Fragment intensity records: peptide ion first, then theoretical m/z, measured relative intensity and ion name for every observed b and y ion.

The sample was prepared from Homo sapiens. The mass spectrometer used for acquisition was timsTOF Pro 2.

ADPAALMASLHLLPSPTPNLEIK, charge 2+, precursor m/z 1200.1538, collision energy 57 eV
m=426.198;h=427 = b5
m=539.282;h=709 = b6
m=713.419;h=1000 = y6
m=741.360;h=418 = b8
m=828.392;h=373 = b9
m=911.520;h=700 = y8
m=941.476;h=327 = b10
m=1078.535;h=545 = b11
m=1095.604;h=545 = y10
m=1191.619;h=563 = b12
m=1208.688;h=373 = y11
m=1304.703;h=382 = b13
m=1321.773;h=400 = y12
m=1458.832;h=473 = y13
m=1658.948;h=200 = y15

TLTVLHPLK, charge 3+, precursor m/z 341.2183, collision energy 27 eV
m=357.250;h=1000 = y3
m=494.309;h=577 = y4
m=607.393;h=358 = y5
m=706.461;h=438 = y6
m=807.509;h=387 = y7

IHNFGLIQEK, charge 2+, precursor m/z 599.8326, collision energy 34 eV
m=251.150;h=280 = b2
m=365.193;h=610 = b3
m=404.214;h=566 = y3
m=512.262;h=258 = b4
m=517.298;h=445 = y4
m=569.283;h=401 = b5
m=630.382;h=198 = y5
m=682.367;h=522 = b6
m=687.404;h=648 = y6
m=795.451;h=665 = b7
m=834.472;h=302 = y7
m=923.510;h=549 = b8
m=948.515;h=1000 = y8
m=1085.574;h=434 = y9